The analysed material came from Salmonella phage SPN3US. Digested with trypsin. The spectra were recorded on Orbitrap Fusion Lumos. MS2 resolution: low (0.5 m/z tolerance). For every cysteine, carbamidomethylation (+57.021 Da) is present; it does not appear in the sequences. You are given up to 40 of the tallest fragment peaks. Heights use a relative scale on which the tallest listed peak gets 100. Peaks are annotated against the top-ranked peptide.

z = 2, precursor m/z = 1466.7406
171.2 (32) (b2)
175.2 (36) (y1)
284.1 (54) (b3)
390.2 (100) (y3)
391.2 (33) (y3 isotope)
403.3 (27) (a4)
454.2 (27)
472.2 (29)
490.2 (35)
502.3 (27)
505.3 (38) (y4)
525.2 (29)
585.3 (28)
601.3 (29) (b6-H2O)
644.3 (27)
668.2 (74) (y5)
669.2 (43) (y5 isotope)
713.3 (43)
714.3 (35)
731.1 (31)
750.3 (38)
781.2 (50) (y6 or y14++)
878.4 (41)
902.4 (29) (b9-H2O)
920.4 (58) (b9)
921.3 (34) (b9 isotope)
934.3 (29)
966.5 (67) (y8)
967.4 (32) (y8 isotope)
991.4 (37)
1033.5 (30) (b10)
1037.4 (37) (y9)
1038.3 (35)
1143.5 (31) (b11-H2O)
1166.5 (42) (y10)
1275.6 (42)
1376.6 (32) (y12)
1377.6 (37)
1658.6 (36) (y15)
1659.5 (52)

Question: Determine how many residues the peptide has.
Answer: Residue count: 27.

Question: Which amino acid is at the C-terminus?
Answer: R (arginine).

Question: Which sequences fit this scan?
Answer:
1. VALFSTGDELQLPGQPLEAGQIYDTNR (prob. 99%)